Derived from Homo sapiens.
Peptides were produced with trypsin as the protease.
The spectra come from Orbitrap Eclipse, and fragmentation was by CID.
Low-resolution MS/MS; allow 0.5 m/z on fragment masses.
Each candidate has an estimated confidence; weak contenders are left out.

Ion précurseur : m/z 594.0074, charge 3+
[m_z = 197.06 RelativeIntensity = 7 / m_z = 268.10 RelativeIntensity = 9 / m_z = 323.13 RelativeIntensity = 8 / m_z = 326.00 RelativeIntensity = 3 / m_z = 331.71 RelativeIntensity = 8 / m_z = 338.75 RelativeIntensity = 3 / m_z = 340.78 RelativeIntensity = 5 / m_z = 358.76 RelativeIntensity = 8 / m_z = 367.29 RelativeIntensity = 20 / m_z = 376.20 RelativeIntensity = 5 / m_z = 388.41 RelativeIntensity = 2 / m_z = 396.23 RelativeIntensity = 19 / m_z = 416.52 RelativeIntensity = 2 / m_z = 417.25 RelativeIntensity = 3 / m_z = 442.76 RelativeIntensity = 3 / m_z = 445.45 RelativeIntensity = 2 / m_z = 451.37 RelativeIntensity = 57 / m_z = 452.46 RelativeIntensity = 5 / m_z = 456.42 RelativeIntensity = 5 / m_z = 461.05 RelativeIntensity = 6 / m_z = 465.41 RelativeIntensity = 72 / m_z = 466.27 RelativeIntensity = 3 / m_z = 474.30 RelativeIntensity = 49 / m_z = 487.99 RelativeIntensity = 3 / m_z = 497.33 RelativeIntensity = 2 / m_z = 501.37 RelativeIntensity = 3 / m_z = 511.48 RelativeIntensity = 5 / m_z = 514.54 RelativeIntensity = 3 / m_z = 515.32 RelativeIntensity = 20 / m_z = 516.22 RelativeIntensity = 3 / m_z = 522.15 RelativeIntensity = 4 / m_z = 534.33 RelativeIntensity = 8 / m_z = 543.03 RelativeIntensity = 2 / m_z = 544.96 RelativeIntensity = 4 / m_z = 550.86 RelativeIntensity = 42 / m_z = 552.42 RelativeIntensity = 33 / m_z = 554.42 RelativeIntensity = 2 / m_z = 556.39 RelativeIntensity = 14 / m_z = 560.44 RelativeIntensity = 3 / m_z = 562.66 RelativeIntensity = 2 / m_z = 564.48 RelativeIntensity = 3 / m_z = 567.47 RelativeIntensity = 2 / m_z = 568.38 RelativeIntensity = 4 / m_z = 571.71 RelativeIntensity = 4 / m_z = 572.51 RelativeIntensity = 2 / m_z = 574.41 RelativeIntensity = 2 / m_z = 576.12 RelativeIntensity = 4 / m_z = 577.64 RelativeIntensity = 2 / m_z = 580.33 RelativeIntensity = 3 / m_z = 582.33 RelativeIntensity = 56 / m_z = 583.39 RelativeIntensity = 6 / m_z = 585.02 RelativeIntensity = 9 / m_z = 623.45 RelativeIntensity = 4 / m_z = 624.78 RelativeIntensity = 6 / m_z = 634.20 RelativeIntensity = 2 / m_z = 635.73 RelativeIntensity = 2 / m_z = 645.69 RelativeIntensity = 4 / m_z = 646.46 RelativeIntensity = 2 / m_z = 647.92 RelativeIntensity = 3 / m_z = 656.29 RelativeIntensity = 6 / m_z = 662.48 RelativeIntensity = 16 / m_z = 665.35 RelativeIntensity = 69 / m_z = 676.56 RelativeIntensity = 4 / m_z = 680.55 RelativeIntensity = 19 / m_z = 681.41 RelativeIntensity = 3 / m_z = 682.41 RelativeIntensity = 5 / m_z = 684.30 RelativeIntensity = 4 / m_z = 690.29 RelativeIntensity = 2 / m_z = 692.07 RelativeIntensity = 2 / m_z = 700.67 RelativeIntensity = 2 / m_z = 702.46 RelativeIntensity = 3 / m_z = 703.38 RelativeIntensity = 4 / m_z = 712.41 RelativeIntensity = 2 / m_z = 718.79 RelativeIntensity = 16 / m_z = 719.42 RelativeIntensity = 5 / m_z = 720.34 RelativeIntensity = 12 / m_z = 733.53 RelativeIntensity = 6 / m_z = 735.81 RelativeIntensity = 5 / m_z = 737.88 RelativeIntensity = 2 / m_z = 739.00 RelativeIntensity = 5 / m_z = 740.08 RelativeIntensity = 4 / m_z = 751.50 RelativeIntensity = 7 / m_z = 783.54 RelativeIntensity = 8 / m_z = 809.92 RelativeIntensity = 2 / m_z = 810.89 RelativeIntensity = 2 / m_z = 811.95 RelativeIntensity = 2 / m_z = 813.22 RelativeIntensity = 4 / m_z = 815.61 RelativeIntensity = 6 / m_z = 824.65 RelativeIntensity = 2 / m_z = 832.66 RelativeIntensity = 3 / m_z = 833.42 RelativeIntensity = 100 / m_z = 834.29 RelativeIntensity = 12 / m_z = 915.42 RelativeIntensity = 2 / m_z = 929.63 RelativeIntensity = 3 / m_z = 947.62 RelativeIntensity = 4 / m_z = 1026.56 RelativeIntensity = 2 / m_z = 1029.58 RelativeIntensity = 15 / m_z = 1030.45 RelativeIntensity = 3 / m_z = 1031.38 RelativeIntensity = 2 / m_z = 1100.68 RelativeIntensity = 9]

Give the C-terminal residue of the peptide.
Lysine, symbol K.

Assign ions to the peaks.
y_1 +K(+304.21) 451.37, y_2 +T 552.42, y_3 +Q 680.55, y_4 +A 751.50, y_6 +PV 947.62, y_6^2 474.30, b_4 720.34, b_5 +I 833.42, b_7 +PV 1029.58, b_7^2 515.32, b_8 +A 1100.68, b_8^2 550.86, b_10^2 +QT 665.35, y_2-18 534.33, y_3-18 662.48, y_4-18 733.53, b_4-17 703.38, y_6-18^2 or b_6^2 465.41, y_1+i 452.46, b_5+i 834.29, b_7+i 1030.45

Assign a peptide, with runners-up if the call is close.
(+304.21)-NGEDIPVAQTK(+304.21) [99%]

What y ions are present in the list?
y1, y2, y3, y4 and y6.